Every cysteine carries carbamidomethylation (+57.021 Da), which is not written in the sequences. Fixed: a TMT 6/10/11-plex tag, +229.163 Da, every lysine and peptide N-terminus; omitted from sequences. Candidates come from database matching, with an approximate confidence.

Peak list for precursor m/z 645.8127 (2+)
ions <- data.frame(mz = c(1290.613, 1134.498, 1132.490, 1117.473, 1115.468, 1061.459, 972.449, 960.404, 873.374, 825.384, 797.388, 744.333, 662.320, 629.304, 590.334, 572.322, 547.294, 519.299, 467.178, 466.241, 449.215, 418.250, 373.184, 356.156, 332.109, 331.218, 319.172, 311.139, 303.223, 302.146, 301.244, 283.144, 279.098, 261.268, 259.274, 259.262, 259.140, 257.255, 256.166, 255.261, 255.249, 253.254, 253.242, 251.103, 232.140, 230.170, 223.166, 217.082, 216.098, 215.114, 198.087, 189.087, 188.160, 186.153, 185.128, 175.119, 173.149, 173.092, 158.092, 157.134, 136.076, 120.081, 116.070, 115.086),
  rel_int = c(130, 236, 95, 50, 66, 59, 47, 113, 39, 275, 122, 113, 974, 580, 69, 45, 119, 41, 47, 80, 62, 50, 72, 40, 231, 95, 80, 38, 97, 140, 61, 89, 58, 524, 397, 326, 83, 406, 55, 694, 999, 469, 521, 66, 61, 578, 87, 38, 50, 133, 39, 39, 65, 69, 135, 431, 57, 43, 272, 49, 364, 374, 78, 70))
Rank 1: TSEDYFSGR - 0.99
Formula: C53[13C]4H84N13[15N]O20; Cleavages seen: 8 of 8; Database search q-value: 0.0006; From protein: Uncharacterized protein (MGAL_10B064227, A0A8B6HLY7); Residues: 254-262
Annotation: [(120.081, "imm. F"), (136.076, "imm. Y"), (158.092, "y1-NH3"), (175.119, "y1"), (215.114, "y2-NH3"), (230.170, "cleaved tag"), (232.140, "y2"), (302.146, "y3-NH3"), (303.223, "a1"), (319.172, "y3"), (331.218, "b1"), (332.109, "int(SED)"), (418.250, "b2"), (449.215, "y4-NH3"), (466.241, "y4"), (519.299, "a3"), (547.294, "b3"), (629.304, "y5"), (662.320, "b4"), (744.333, "y6"), (797.388, "a5"), (825.384, "b5"), (873.374, "y7"), (960.404, "y8"), (972.449, "b6"), (1290.613, "prec")]

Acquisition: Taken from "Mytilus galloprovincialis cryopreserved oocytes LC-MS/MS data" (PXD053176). Organism of origin: Mytilus galloprovincialis. Sample conditions: material: oocytes; multiplexed conditions: seawater control, DMSO 1.5 M, ethylene glycol 1.5 M, each cryoprotectant with flash freezing or monitored slow freezing; fraction: 2. Protease: trypsin. Instrument used: LTQ Orbitrap Elite.